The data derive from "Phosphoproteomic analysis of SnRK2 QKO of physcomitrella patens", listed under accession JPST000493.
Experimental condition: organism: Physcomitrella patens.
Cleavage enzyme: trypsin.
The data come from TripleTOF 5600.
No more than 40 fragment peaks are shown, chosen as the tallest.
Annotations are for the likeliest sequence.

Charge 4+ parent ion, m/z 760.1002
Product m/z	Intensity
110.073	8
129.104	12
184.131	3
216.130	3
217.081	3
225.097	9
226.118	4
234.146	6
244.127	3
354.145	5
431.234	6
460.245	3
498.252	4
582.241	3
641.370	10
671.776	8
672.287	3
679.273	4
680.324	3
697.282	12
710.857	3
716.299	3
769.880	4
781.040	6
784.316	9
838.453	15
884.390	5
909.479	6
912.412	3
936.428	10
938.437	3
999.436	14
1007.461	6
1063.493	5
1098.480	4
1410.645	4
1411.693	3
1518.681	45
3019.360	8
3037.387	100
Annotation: 110.073: H immonium, 129.104: y1-H2O, 225.097: b2, 234.146: y2, 354.145: b3, 498.252: y4, 582.241: b5, 679.273: b6-H2O, 680.324: b18+++, 697.282: b6, 769.880: y13++, 781.040: y20+++, 784.316: b7, 884.390: y7, 912.412: b8, 938.437: y24+++, 999.436: y8, 1063.493: y18++, 1098.480: y9, 3037.387: p
Candidate peptides: {"HSEIDDSKVEEDDKPSKVDEEQTYSK": "90%"}
Chemical formula: C126H197N33O54
Precursor mass error: +1.1 ppm
Explained intensity: 60%
Measured neutral mass: 3036.372 Da
Order not shown by the fragments: H1-S2, I4-D5, V9-D13, K14-K17, E20-Q22, T23-Y24, S25-K26